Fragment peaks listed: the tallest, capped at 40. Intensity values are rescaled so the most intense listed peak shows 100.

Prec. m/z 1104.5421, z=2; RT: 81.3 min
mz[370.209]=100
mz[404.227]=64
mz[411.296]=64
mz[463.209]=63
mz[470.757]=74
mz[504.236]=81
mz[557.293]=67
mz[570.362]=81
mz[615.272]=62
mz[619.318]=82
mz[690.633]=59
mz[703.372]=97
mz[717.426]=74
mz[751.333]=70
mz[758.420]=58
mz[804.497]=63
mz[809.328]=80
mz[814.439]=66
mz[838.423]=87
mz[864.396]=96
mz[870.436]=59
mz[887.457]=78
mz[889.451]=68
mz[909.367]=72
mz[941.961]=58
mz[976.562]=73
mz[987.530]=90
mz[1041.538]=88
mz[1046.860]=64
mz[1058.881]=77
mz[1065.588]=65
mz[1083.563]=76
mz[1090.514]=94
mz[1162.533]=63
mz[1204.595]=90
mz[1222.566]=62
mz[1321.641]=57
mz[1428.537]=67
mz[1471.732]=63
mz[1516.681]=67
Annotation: 751.333 -> y_7 | 864.396 -> y_8 +I | 1222.566 -> y_11 +MVQ | 1321.641 -> y_12 +V | 370.209 -> b_4 | 887.457 -> b_9 | 870.436 -> b_9-NH3
Proposed peptides:
* QGALIAMAMVMVQISEASDSR (fairly high)
Modifications: none | Elemental formula: C91H158N26O31S3 | Theoretical neutral mass: 2207.0748 Da | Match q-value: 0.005

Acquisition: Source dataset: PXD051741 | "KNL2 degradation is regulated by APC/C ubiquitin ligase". Taxon: Arabidopsis thaliana. The sample: extract: IgG bead affinity purification, in-gel tryptic digest. Digestion was done with trypsin. Instrument | maXis.